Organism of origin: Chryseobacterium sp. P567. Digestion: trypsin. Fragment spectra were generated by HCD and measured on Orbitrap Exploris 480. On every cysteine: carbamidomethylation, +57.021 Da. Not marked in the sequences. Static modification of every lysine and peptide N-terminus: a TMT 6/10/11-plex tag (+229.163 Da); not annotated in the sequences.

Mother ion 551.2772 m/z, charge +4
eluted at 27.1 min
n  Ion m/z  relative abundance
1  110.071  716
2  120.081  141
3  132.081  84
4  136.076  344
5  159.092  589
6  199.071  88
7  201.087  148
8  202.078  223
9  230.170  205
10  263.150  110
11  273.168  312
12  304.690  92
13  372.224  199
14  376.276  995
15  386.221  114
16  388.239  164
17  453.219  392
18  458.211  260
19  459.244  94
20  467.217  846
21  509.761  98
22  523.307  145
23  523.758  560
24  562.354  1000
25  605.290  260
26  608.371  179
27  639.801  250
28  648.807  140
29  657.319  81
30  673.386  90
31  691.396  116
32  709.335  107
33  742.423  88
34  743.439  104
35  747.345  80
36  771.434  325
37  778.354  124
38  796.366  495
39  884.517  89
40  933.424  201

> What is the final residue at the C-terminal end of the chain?
That is lysine (K).

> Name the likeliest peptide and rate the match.
DNYSSHLYSESQWK (0.99)

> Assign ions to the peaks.
- 110.07: H immonium
- 136.08: Y immonium
- 159.09: W immonium
- 230.17: whole tag
- 273.17: y(2)-NH3++
- 376.28: y(1)
- 458.21: b(6)-H2O++
- 459.24: b(2)
- 467.22: b(6)++
- 523.76: b(7)++
- 562.35: y(2)
- 605.29: b(8)++
- 639.80: b(9)-H2O++
- 648.81: b(9)++
- 673.39: y(3)-NH3
- 709.34: b(4)
- 778.35: b(5)-H2O
- 796.37: b(5)
- 933.42: b(6)

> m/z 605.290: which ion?
You are looking at b(8)++ at m/z 605.290, which corresponds to the first 8 residues (DNYSSHLY), charge 2+.

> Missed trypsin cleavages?
No, none.

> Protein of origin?
Transketolase (EG352_08410, A0AAD0YS00, Chryseobacterium indologenes), residues 445 to 458.